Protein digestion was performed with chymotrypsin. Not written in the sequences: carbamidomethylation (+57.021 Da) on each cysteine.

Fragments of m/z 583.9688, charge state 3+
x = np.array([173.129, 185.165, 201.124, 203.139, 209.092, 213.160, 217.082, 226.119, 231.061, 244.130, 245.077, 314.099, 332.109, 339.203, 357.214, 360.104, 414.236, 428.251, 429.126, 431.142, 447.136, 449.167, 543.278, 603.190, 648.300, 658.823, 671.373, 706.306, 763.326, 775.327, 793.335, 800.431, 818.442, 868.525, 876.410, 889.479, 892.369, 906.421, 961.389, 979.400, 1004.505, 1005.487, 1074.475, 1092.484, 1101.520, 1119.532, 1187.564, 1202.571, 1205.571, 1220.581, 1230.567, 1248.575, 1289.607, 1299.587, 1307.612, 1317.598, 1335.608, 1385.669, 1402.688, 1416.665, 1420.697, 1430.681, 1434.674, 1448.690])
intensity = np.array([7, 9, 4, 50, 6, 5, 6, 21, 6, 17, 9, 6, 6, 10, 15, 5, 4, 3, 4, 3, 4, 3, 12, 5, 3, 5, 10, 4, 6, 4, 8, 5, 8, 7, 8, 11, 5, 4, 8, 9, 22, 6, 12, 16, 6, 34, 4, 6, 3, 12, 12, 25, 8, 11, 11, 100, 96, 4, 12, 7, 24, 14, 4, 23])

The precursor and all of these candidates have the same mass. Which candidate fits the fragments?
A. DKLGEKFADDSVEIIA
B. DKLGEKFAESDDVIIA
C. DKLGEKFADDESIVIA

(C)
Matched b and y ions: 11 for A, 11 for B and 13 for C.

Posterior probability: 0.99
Identified fragments:
y2+ 203.139
b2+ 244.130
b3+ 357.214
b4+ 414.236
b5+ 543.278
b6+ 671.373
b7+ 818.442
b8+ 889.479
b9+ 1004.505
b10+ 1119.532
b11+ 1248.575
b12+ 1335.608
b13+ 1448.690
b2-H2O+ 226.119
b3-H2O+ 339.203
b7-H2O+ 800.431
b10-H2O+ 1101.520
b11-H2O+ 1230.567
b12-H2O+ 1317.598
b13-H2O+ 1430.681
a11+ 1220.581
a12+ 1307.612
a13+ 1420.697
internal SI-CO 173.129
internal IV-CO 185.165
internal SI 201.124
internal IV 213.160
internal ES 217.082
internal DD 231.061
internal DE 245.077
internal DES-H2O 314.099
internal DES 332.109
internal DDE 360.104
internal KLGE 428.251
internal ADDE 431.142
internal DDES 447.136
internal FADD 449.167